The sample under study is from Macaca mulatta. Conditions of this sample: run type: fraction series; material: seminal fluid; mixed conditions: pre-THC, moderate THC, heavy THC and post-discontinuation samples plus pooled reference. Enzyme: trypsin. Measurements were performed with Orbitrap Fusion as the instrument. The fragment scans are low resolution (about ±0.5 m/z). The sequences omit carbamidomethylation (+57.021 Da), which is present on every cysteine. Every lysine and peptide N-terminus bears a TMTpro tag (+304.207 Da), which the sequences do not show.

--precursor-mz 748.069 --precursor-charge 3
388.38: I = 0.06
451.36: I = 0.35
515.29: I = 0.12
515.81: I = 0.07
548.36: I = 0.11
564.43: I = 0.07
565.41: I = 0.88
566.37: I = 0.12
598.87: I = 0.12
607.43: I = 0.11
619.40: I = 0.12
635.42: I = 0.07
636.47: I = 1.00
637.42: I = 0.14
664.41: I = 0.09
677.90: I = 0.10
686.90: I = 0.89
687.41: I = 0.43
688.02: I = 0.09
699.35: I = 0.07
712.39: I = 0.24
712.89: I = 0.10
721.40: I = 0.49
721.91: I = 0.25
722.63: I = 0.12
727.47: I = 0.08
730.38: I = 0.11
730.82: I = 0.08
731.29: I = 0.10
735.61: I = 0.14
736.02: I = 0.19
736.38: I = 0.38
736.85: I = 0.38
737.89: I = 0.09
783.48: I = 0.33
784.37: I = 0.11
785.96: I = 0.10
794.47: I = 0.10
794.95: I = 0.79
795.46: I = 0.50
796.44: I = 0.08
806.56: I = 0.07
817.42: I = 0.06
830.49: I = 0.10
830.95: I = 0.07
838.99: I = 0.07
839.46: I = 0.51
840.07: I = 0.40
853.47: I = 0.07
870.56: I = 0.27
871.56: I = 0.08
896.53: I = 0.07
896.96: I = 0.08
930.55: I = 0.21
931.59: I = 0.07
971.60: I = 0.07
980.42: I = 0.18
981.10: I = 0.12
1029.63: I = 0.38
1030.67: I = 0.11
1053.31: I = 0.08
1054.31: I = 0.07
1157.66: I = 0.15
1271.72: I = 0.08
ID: AYDYLVQNTSFANK
ID confidence: very strong, 99%
Mods: only the fixed ones; Elemental formula: C90[13C]14H158N20[15N]4O30; Calculated monoisotopic mass: 2241.1927 Da; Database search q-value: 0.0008; Order taken from the database: A1-D3
Peak annotations: 451.36 y1; 548.36 y2-NH3; 565.41 y2; 566.37 y2 M+1; 607.43 y8++; 619.40 y3-NH3; 636.47 y3; 637.42 y3 M+1; 677.90 b9-H2O++; 686.90 b9++; 721.40 b10-H2O++; 730.38 b10++; 783.48 y4; 784.37 y4 M+1; 785.96 y11-H2O++; 794.95 y11++; 817.42 b4; 830.49 b12-H2O++; 839.46 b12++; 853.47 y5-NH3; 870.56 y5; 871.56 y5 M+1; 896.53 b13++; 930.55 b5; 931.59 b5 M+1; 971.60 y6; 1029.63 b6; 1030.67 b6 M+1; 1157.66 b7; 1271.72 b8